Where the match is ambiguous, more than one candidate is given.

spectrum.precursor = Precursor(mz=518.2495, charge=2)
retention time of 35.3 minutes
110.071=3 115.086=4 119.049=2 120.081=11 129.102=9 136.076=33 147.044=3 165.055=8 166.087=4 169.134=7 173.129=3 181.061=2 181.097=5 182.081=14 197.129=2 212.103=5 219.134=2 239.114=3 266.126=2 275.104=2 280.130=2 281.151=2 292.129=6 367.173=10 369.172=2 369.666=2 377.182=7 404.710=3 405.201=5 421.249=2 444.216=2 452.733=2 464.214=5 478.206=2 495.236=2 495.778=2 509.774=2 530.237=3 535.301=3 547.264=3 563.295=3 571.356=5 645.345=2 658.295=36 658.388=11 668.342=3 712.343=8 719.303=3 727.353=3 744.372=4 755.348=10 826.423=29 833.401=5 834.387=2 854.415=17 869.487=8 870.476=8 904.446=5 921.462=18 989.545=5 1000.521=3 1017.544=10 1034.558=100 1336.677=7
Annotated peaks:
imm. H	110.071
imm. Y	136.076
y1+	182.081
b2-NH3+	275.104
y2+	281.151
b2+	292.129
internal QTH	367.173
b6-H2O++	369.172
b6-NH3++	369.666
b4+	530.237
b5+	658.295
a6+	727.353
y6+	744.372
b6+	755.348
a7+	826.423
b7+	854.415
Possible sequences:
* YQTHQPVY, high, 99%
Calculated monoisotopic mass: 1034.4821 Da; Error: +2.2 ppm; Cleavages seen: 5 of 7; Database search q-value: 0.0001; From protein: BAG family molecular chaperone regulator 3 (BAG3, O95817); Residues: 240-247; Order not fixed by the main ion series: Y1-Q2, T3-H4
Another precursor seems to contribute: KKSNISPNF, charge 2, m/z 517.79; its peaks: y1+ 166.087, y2+ 280.130, y3+ 377.182, y4+ 464.214, b5+ 571.356, b6+ 658.388, b8+ 869.487

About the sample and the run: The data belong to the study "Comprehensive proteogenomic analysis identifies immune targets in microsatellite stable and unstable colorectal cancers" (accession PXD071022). Sample organism: Homo sapiens. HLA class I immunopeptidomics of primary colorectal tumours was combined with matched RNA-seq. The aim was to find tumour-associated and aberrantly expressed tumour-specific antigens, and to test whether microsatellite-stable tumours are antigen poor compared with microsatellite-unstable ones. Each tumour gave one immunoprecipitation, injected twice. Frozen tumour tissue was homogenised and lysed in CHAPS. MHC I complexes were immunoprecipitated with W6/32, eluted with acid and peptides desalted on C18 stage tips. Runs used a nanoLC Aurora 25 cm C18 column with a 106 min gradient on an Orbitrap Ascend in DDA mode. Experimental condition: material: primary tumor tissue (colon); clinical group: colorectal adenocarcinoma; extract: HLA class I peptides (W6/32 immunoprecipitation). No protease was used to prepare these peptides. Acquired on Orbitrap Ascend.